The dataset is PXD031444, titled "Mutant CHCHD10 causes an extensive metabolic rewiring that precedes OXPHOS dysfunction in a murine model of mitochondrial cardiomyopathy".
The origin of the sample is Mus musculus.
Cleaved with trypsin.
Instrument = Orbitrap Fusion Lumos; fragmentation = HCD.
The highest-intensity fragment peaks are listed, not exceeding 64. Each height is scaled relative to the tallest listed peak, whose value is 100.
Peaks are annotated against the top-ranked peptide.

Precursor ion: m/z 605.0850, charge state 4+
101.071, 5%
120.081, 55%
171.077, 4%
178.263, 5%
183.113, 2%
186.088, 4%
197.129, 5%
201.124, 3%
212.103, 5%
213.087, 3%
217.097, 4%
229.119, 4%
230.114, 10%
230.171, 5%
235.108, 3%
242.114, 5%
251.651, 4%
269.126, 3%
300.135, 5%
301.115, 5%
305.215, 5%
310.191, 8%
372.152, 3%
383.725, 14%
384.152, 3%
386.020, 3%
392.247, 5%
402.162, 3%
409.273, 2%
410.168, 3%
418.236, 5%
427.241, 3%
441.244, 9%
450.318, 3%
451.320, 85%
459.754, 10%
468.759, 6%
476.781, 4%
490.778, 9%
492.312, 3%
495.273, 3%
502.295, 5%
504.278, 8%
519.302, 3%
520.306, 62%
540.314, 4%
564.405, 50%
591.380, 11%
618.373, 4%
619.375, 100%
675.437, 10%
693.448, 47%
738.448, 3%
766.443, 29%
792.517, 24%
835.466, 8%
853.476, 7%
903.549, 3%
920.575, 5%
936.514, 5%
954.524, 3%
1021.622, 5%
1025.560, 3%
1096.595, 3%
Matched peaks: {"451.320": "y1+", "564.405": "y2+", "693.448": "y3+", "792.517": "y4+", "920.575": "y5+", "1021.622": "y6+", "392.247": "b1+", "520.306": "b2+", "619.375": "b3+", "766.443": "b4+", "853.476": "b5+", "954.524": "b6+", "1025.560": "b7+", "1096.595": "b8+", "675.437": "y3-H2O+", "903.549": "y5-NH3+", "502.295": "b2-H2O+", "835.466": "b5-H2O+", "936.514": "b6-H2O+", "492.312": "a2+", "591.380": "a3+", "738.448": "a4+", "186.088": "int GQ", "201.124": "int VE-CO", "212.103": "int QT-H2O", "217.097": "int FS-H2O", "229.119": "int VE", "230.114": "int QT", "235.108": "int FS", "301.115": "int DGQ", "372.152": "int ADGQ", "402.162": "int DGQT", "101.071": "imm Q", "120.081": "imm F", "305.215": "tag ion"}
Best match: [+304.2071]-SQVFSTAADGQTQVEIK[+304.2071] (almost certain, 99%)
Modified residues: a TMTpro tag on the N-terminus and a TMTpro tag on K17
Elemental formula: C93[13C]14H175N23[15N]4O35
Calculated monoisotopic mass: 2416.3095 Da
Precursor error: +0.6 ppm
Bonds covered: 14 of 16
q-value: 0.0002
Protein: Stress-70 protein, mitochondrial (Hspa9, P38647)
Protein's organism: Mus musculus
Residues whose order the peaks leave open: D9-Q11